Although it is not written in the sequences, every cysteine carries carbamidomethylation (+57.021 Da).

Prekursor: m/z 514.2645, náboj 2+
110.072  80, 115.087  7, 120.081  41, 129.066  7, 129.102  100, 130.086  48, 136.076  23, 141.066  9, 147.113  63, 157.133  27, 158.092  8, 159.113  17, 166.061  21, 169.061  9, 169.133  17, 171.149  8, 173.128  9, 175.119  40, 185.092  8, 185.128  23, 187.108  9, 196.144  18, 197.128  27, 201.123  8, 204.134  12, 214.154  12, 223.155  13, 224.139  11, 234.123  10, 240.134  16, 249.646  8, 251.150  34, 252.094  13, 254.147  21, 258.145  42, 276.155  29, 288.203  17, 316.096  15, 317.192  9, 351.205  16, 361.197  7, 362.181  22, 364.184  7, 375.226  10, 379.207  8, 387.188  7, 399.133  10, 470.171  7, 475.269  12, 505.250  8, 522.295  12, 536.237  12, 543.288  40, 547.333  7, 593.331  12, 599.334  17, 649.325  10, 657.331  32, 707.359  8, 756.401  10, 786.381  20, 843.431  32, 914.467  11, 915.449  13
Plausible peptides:
#1 QLHLMEEK | 99%
PTMs: none | Elemental formula: C44H74N12O14S | Matched intensity: 39% | Backbone bonds with an ion: 5 of 7 | Neutral mass: 1026.514 Da | Order not shown by the fragments: Q1-L2, M5-E6
Annotation:
110.07  imm H
129.10  y1-H2O
130.09  y1-NH3
147.11  y1
214.15  a2
224.14  b2-H2O
258.15  y2-H2O
276.16  y2
361.20  b3-H2O
362.18  b3-NH3
379.21  b3
387.19  y3-H2O
475.27  b4-NH3
536.24  y4
649.33  y5
786.38  y6

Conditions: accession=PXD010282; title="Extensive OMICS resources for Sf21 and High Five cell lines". The study covers Spodoptera frugiperda and Trichoplusia ni. The protein sample was treated with trypsin for digestion. Fragment m/z values are singly charged equivalents where a charge could be assigned, and as recorded otherwise.